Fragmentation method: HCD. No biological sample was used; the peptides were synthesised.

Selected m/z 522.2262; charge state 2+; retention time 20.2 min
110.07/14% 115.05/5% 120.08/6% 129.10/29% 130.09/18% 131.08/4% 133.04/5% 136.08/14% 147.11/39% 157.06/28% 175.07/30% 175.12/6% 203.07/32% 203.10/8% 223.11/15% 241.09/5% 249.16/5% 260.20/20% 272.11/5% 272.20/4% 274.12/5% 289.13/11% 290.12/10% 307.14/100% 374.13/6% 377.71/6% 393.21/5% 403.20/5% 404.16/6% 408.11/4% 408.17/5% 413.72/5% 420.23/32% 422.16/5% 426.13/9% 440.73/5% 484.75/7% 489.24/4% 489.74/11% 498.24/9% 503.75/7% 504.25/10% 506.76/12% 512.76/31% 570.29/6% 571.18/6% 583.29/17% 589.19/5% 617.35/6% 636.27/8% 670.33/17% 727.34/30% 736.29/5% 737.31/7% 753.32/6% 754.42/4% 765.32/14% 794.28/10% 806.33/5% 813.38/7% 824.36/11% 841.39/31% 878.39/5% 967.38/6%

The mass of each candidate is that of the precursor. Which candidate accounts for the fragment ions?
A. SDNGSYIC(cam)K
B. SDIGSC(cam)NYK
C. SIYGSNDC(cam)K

Best fit: A
Count of matched b and y ions: 10 for A, 3 for B and 4 for C.

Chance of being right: 0.99
Matched peaks: [(129.10, "y1-18"), (130.09, "y1-17"), (133.04, "imm C(cam)"), (136.08, "imm Y"), (147.11, "y1"), (175.07, "a2"), (203.07, "b2"), (274.12, "int(IC(cam))"), (289.13, "y2-18"), (290.12, "y2-17"), (307.14, "y2"), (374.13, "b4"), (403.20, "y3-17"), (420.23, "y3"), (583.29, "y4"), (670.33, "y5"), (727.34, "y6"), (737.31, "b7"), (824.36, "y7-17"), (841.39, "y7")]